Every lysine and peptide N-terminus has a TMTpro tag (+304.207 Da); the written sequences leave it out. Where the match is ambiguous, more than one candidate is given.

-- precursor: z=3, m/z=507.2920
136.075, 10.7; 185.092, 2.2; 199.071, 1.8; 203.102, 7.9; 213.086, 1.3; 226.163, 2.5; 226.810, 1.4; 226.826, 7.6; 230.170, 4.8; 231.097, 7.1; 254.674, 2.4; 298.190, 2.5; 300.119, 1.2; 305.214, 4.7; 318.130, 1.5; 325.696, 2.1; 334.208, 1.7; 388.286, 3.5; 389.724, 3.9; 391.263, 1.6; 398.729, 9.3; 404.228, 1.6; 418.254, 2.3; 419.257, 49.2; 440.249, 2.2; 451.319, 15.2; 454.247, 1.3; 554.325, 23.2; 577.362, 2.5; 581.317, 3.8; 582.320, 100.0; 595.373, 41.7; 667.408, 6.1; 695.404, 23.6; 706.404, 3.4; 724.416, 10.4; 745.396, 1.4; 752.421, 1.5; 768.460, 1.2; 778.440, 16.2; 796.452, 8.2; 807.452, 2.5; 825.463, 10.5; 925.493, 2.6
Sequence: NYITESGK (prob. 0.99)
Modified residues: only the fixed ones; Formula: C55[13C]14H112N12[15N]4O21; Calculated mass: 1518.8539 Da; Mass error: +0.2 ppm; Explained intensity: 88%; Bonds covered: 7 of 7
Marked peaks:
136.075, 10.7 "imm Y"; 185.092, 2.2 "unknown"; 199.071, 1.8 "unknown"; 203.102, 7.9 "TE-CO internal"; 213.086, 1.3 "TE-H2O internal"; 226.163, 2.5 "y1^2"; 226.810, 1.4 "unknown"; 226.826, 7.6 "unknown"; 230.170, 4.8 "unknown"; 231.097, 7.1 "TE internal"; 254.674, 2.4 "y2^2"; 298.190, 2.5 "y3^2"; 300.119, 1.2 "TES-H2O internal"; 305.214, 4.7 "whole tag"; 318.130, 1.5 "TES internal"; 325.696, 2.1 "unknown"; 334.208, 1.7 "unknown"; 388.286, 3.5 "unknown"; 389.724, 3.9 "unknown"; 391.263, 1.6 "a1"; 398.729, 9.3 "unknown"; 404.228, 1.6 "y5-H2O^2"; 418.254, 2.3 "unknown"; 419.257, 49.2 "b1"; 440.249, 2.2 "unknown"; 451.319, 15.2 "y1"; 454.247, 1.3 "unknown"; 554.325, 23.2 "a2"; 577.362, 2.5 "y3-H2O"; 581.317, 3.8 "unknown"; 582.320, 100.0 "b2"; 595.373, 41.7 "y3"; 667.408, 6.1 "a3"; 695.404, 23.6 "b3"; 706.404, 3.4 "y4-H2O"; 724.416, 10.4 "y4"; 745.396, 1.4 "unknown"; 752.421, 1.5 "unknown"; 768.460, 1.2 "a4"; 778.440, 16.2 "b4-H2O"; 796.452, 8.2 "b4"; 807.452, 2.5 "y5-H2O"; 825.463, 10.5 "y5"; 925.493, 2.6 "b5"

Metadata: The protease used was trypsin. Spectra from Orbitrap Fusion Lumos.